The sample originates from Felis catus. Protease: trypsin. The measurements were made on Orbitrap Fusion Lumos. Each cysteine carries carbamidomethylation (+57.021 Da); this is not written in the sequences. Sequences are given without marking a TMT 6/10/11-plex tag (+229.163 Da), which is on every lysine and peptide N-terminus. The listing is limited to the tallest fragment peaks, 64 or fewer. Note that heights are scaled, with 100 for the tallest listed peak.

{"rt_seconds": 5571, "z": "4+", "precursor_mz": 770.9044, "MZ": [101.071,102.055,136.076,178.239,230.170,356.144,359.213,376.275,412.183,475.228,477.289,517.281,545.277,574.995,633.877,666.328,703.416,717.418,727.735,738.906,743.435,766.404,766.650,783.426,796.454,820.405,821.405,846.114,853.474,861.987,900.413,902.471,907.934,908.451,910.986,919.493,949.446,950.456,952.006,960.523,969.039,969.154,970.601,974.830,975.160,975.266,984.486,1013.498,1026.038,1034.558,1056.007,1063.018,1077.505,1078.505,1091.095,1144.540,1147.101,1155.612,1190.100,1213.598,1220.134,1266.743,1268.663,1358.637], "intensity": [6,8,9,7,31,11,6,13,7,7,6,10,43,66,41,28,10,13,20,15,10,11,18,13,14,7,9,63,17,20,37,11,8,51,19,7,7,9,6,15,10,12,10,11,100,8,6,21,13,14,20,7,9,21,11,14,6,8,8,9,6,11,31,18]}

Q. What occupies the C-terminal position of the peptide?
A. Lysine, i.e. K.

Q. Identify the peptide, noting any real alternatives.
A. EGEPEELMVDNWRPAQPLNNRK
Probability: 99%

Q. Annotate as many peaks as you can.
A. 574.995: y12+++ | 846.114: y19+++ | 545.277: b3 | 633.877: y9++ | 900.413: b6 | 230.170: intact tag | 1268.663: y19++ | 1013.498: b7 | 1056.007: b16++ | 727.735: y16+++ | 861.987: y12++ | 910.986: y13-NH3++ | 1358.637: b10 | 766.650: parent-NH3++++ | 853.474: y12-NH3++ | 960.523: y14-NH3++ | 1034.558: y15++ | 1144.540: b8 | 796.454: y11-NH3++ | 376.275: y1 | 1026.038: y15-NH3++ | 1091.095: y16++ | 766.404: parent-H2O++++ | 1266.743: y9 | 356.144: int EPE | 517.281: a3 | 969.039: y14++ | 703.416: y10-NH3++ | 970.601: y6 | 743.435: y4-NH3 | 102.055: E immonium | 1155.612: y17++ | 907.934: b13++ | 919.493: y13++ | 1220.134: y18++ | 477.289: y6-NH3++ | 1147.101: y17-NH3++ | 101.071: Q immonium | 359.213: b1

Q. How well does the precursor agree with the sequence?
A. The computed m/z is 770.9052; the error is therefore -1.0 ppm.